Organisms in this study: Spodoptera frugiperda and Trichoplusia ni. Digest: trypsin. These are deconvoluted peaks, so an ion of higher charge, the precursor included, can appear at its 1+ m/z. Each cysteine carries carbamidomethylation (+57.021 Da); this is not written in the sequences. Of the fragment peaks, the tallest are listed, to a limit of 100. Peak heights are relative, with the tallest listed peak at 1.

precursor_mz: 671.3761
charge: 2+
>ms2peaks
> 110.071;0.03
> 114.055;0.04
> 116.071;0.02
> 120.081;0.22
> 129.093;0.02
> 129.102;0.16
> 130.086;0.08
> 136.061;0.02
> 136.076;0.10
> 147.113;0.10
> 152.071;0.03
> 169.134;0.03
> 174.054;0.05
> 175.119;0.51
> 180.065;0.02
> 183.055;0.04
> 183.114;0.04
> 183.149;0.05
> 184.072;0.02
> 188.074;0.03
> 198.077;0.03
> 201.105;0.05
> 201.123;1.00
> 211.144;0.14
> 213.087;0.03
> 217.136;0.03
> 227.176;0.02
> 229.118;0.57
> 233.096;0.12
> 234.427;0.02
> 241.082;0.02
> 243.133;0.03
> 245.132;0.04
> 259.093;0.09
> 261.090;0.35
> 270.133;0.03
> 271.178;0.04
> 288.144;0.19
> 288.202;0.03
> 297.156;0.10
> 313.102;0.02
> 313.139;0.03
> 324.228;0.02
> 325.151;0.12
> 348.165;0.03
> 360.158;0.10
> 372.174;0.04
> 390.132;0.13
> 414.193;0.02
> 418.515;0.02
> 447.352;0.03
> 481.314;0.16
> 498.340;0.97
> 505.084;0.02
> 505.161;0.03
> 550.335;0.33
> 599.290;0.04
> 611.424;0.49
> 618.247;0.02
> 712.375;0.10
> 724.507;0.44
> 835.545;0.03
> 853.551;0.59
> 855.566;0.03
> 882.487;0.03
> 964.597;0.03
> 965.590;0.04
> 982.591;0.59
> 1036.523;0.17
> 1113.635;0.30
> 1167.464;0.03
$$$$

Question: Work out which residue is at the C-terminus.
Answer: R = arginine.

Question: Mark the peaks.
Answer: 175.119 y1 +R | 288.202 y2 +L | 498.340 y4 +PL | 611.424 y5 +L | 724.507 y6 +L | 853.551 y7 +E | 982.591 y8 +E | 1113.635 y9 +M | 229.118 b2 +DL | 360.158 b3 +M | 618.247 b5 +EE | 271.178 y2-NH3 | 481.314 y4-NH3 | 835.545 y7-H2O | 201.123 a2 | 183.149 internal LP-CO | 211.144 internal LP | 217.136 internal LM-CO | 227.176 internal LL | 233.096 internal ME-CO | 241.082 internal EE-H2O | 243.133 internal EL | 245.132 internal LM | 259.093 internal EE | 261.090 internal ME | 324.228 internal LLP | 372.174 internal EEL | 390.132 internal MEE

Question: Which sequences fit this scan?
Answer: DLMEELLPLLR
How sure: 99%